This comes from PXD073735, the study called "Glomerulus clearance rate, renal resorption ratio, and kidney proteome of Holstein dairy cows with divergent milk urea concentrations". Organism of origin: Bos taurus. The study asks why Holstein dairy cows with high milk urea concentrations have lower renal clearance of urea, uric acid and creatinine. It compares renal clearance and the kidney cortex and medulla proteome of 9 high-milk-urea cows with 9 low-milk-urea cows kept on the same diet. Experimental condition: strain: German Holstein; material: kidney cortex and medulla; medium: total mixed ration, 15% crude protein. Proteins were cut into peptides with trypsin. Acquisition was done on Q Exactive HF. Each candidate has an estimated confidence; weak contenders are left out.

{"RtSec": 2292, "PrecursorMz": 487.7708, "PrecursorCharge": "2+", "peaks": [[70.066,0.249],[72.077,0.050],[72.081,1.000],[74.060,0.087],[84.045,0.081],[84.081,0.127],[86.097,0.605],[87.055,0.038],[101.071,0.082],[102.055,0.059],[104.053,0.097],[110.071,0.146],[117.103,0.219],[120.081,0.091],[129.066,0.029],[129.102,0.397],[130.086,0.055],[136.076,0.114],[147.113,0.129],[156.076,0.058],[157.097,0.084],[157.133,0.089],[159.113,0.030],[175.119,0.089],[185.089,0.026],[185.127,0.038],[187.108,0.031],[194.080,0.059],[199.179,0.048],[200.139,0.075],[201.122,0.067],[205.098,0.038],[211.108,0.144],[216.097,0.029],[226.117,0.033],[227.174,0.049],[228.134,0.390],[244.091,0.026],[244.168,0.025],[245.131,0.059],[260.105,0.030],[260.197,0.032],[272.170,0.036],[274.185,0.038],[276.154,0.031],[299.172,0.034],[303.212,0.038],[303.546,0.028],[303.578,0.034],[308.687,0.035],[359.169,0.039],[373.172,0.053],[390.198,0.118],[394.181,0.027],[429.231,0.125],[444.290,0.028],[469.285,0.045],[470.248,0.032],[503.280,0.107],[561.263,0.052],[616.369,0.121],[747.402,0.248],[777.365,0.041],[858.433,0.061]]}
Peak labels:
| m/z | ion |
|---|---|
| 147.113 | y1 |
| 276.154 | y2 |
| 390.198 | y3 |
| 503.280 | y4 |
| 616.369 | y5 |
| 308.687 | y5 2+ |
| 747.402 | y6 |
| 228.134 | b2 |
| 359.169 | b3 |
| 129.102 | y1-H2O |
| 130.086 | y1-NH3 |
| 373.172 | y3-NH3 |
| 858.433 | y7-NH3 |
| 429.231 | y7-H2O 2+ |
| 211.108 | b2-NH3 |
| 200.139 | a2 |
| 199.179 | internal-LL-CO |
| 216.097 | internal-NE-CO |
| 227.174 | internal-LL |
| 244.091 | internal-NE |
| 245.131 | internal-ML |
| 260.105 | internal-QM |
| 72.081 | Imm-V |
| 84.045 | Imm-E-H2O |
| 84.081 | Imm-K-NH3 |
| 86.097 | Imm-L/I |
| 87.055 | Imm-N |
| 101.071 | Imm-Q |
| 102.055 | Imm-E |
| 104.053 | Imm-M |
Shortlist:
  VQMLLNEK - high, 99%
Chemical formula: C42H75N11O13S | Theoretical neutral mass: 973.5267 Da | Mass error: +0.4 ppm | Matched intensity: 68% | Protein: Multiple inositol polyphosphate phosphatase 1 (MINPP1, F1N1D8) | Location: 434-441